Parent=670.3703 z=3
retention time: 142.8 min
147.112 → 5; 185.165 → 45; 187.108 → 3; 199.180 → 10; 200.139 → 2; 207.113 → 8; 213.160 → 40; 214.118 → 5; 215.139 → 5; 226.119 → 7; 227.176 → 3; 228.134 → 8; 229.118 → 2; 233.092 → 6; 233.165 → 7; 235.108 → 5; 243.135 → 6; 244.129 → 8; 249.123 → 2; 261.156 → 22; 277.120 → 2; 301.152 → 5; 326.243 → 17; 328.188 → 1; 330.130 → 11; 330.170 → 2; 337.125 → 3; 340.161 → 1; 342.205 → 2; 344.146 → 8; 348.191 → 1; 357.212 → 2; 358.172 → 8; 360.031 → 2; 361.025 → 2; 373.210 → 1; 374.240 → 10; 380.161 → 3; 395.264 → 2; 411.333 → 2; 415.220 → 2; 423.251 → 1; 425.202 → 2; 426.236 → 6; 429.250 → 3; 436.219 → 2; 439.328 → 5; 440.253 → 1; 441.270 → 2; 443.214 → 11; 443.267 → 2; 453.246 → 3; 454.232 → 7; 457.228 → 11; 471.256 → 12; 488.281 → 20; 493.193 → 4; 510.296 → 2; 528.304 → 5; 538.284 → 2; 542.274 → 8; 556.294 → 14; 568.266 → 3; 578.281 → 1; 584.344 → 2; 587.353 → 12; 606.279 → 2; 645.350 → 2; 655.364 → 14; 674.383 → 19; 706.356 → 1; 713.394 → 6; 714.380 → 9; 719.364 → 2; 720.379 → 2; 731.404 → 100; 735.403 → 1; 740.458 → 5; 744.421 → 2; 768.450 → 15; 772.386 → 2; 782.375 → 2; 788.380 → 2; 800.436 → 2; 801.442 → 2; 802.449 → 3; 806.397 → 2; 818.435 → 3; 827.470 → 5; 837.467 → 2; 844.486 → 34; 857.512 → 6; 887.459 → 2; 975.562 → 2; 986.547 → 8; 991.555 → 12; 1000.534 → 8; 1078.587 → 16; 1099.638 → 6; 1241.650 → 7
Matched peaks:
147.112: y(1)
261.156: y(2)
374.240: y(3)
488.281: y(4)
587.353: y(5)
674.383: y(6)
731.404: y(7)
844.486: y(8)
991.555: y(9)
1078.587: y(10)
1241.650: y(11)
213.160: b(2)
326.243: b(3)
439.328: b(4)
768.450: b(7)
244.129: y(2)-NH3
357.212: y(3)-NH3
471.256: y(4)-NH3
713.394: y(7)-H2O
714.380: y(7)-NH3
1000.534: b(9)-H2O
185.165: a(2)
411.333: a(4)
740.458: a(7)
187.108: internal SV
199.180: internal LI-CO
200.139: internal NL-CO
207.113: internal SF-CO
214.118: internal VN
227.176: internal LI
228.134: internal NL
229.118: internal ID
235.108: internal SF
301.152: internal SVN
330.130: internal DDV
342.205: internal LID
344.146: internal IDD
348.191: internal SFL
358.172: internal GSVN
441.270: internal VLID
443.214: internal IDDV
457.228: internal LIDD
493.193: internal DDVY
Proposed sequence: IVLIDDVYSFLGSVNLNK
Estimated confidence: secure, 99%
Competing matches: none
Chemical formula: C93H149N21O28
Calculated mass: 2008.0881 Da
Mass error: +0.5 ppm
Explained intensity: 74%
Backbone bonds with an ion: 14 of 17
Protein match: Phospholipase (B9G79_11260, A0A1Z3N9F4)
Protein's organism: Bdellovibrio bacteriovorus
Order taken from the database: I1-V2, D5-V7

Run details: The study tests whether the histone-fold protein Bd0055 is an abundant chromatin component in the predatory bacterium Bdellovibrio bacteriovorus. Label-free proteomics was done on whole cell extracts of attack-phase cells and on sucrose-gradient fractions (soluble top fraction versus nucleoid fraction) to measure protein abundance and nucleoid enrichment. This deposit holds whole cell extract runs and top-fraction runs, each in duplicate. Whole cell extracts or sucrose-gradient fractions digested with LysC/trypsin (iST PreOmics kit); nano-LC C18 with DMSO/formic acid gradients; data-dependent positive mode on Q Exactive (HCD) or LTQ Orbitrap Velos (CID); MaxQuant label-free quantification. Sample details: organism: Bdellovibrio bacteriovorus; material: cells; extract: whole cell extract; method: Q Exactive, HCD, 120 min gradient. Cleavage enzyme: trypsin. Frag. method: HCD.